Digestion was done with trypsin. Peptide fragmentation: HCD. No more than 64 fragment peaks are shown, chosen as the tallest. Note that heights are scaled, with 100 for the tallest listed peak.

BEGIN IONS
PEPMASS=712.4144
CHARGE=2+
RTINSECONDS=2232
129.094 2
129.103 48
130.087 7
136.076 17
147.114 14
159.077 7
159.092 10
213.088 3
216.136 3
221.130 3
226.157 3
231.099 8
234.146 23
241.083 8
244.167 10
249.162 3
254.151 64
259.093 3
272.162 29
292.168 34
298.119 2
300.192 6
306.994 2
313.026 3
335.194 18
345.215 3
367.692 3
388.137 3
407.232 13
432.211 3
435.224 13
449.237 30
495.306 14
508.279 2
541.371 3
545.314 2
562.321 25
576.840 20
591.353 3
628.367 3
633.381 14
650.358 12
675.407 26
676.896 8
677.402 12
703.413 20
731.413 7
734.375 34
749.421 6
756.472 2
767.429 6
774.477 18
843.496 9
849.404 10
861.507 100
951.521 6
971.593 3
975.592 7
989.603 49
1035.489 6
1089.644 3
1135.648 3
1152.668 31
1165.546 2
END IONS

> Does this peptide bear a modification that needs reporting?
No, none.

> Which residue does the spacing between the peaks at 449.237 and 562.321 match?
Gap: 113.084 | Match: leucine or isoleucine (L/I) | Residue mass: 113.084

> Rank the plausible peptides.
ASIYKSVIINTSK (confidence 99%)

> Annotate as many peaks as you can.
861.507: y8, 254.151: b3-H2O, 989.603: y9, 129.103: y1-H2O, 292.168: internal-YK, 1152.668: y10, 449.237: y4, 272.162: b3, 675.407: y6, 562.321: y5, 234.146: y2, 703.413: precursor-H2O^2, 576.840: y10^2, 335.194: y3, 774.477: y7, 136.076: imm. Y, 495.306: y9^2, 147.114: y1, 633.381: y11^2, 407.232: a4, 435.224: b4, 677.402: y12^2 iso1, 650.358: b6, 244.167: a3, 843.496: y8-H2O, 676.896: y12^2, 975.592: b9, 159.077: b2, 731.413: b7-H2O, 130.087: y1-NH3, 749.421: b7, 300.192: internal-SVI, 432.211: y4-NH3, 971.593: y9-H2O, 1089.644: b10, 1135.648: y10-NH3, 216.136: y2-H2O, 756.472: y7-H2O

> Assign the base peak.
The ion observed at m/z 861.507 is y8. It represents the last 8 residues (SVIINTSK), charge 1+.

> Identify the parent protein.
Flavin-containing monooxygenase 5 (FMO5, P49326), residues 53 to 65.